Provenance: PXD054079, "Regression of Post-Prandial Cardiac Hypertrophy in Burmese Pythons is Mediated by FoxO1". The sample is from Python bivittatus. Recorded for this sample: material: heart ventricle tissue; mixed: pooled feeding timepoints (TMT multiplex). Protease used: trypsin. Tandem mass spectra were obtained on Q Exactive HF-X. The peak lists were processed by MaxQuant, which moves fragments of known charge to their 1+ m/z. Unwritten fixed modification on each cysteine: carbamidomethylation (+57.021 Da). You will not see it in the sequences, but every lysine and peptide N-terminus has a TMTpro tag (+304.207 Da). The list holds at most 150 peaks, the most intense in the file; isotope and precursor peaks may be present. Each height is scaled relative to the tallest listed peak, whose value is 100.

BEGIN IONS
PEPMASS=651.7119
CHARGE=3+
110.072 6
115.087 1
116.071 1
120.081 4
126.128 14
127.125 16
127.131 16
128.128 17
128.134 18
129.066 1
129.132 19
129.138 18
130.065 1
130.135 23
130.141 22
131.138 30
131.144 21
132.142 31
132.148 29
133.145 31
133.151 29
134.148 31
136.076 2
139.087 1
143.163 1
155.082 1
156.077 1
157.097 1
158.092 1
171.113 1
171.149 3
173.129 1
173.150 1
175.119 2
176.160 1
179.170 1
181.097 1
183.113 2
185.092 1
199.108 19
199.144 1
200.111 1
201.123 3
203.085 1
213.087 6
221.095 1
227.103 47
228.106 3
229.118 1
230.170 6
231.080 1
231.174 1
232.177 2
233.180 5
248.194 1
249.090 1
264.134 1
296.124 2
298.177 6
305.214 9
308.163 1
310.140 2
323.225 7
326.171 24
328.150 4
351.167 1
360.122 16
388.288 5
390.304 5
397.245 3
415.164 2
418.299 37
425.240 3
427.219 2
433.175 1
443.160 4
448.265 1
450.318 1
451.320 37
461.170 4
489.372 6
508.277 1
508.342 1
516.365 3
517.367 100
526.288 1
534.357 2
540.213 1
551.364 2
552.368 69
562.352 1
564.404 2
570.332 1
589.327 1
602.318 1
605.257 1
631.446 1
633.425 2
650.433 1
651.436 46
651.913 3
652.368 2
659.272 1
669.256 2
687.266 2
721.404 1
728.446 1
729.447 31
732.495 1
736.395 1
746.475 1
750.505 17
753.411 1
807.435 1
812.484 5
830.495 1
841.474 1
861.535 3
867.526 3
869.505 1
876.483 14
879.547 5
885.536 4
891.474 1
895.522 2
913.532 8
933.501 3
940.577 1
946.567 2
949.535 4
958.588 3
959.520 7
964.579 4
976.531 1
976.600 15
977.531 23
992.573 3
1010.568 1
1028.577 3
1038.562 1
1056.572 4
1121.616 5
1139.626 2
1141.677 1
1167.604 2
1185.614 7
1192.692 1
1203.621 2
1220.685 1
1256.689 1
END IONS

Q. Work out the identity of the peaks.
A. tag reporter (126.128); tag reporter (127.125); tag reporter (127.131); tag reporter (128.128); tag reporter (128.134); tag reporter (129.132); tag reporter (129.138); tag reporter (130.135); tag reporter (130.141); tag reporter (131.138); tag reporter (131.144); tag reporter (132.142); tag reporter (132.148); tag reporter (133.145); tag reporter (133.151); tag reporter (134.148); internal TP-CO (171.113); internal VV-CO (171.149); internal VT-CO (173.129); internal TP-H2O (181.097); internal VT-H2O (183.113); internal PD-CO (185.092); internal TP (199.108); internal VV (199.144); internal TP iso1 (200.111); internal VT (201.123); internal PD (213.087); internal M(ox)T-CO (221.095); internal PE (227.103); internal PE iso1 (228.106); internal EV (229.118); internal M(ox)T-H2O (231.080); internal M(ox)T (249.090); whole tag (305.214); internal PEV-H2O (308.163); internal TPE-H2O (310.140); internal PEV (326.171); internal TPE (328.150); internal PDM(ox) (360.122); a1 (390.304); b1 (418.299); internal PEVV (425.240); internal TPEV (427.219); y1 (451.320); internal PDM(ox)T (461.170); a2 (489.372); b2 (517.367); internal PEVVT (526.288); y2-H2O (534.357); y2 (552.368); y3-H2O (633.425); internal PDM(ox)TPE (687.266); b4 (729.447); y4-H2O (732.495); y4 (750.505); b5-CH4SO (812.484); y5-H2O (861.535); b5 (876.483); y5 (879.547); b6-CH4SO (913.532); a6 (949.535); y6-H2O (958.588); b6-H2O (959.520); y6 (976.600); b6 (977.531); b7-H2O (1056.572); b8-CH4SO (1139.626); b8-H2O (1185.614); b8 (1203.621)

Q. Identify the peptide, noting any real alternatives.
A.
1) LVPDM(ox)TPEVVTK (prob. 0.99)